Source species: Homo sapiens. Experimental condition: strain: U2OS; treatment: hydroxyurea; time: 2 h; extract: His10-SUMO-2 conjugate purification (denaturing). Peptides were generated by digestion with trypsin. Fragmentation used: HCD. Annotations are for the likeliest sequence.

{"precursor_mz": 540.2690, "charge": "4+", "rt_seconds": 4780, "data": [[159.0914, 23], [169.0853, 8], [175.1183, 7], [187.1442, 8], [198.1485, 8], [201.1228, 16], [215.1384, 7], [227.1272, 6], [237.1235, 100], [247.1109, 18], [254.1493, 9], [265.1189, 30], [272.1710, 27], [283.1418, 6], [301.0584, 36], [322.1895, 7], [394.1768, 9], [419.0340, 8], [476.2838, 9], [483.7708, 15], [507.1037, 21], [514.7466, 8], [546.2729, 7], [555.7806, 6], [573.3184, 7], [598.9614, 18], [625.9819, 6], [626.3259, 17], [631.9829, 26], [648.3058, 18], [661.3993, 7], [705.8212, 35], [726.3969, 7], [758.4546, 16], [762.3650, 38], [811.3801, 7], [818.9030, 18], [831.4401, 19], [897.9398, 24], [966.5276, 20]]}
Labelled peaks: 237.12 [a2]; 762.37 [y12^2+]; 705.82 [y11^2+]; 265.12 [b2]; 272.17 [y2]; 631.98 [y16^3+]; 897.94 [y15^2+]; 159.09 [imm(W)]; 598.96 [y15^3+]; 818.90 [y13^2+]; 247.11 [b2-18]; 648.31 [y10^2+]; 187.14 [int(TL-28)]; 546.27 [y13^3+]; 215.14 [int(TL)]; 175.12 [y1]
Peptide: TYVGTLLDC(cam)TRHDWAPPR
Probability correct: 90%
Modified residues: carbamidomethylation on C9
Mass error: +2.0 ppm
Share of listed intensity explained: 59%
Taxon: Homo sapiens
Measured neutral mass: 2157.047 Da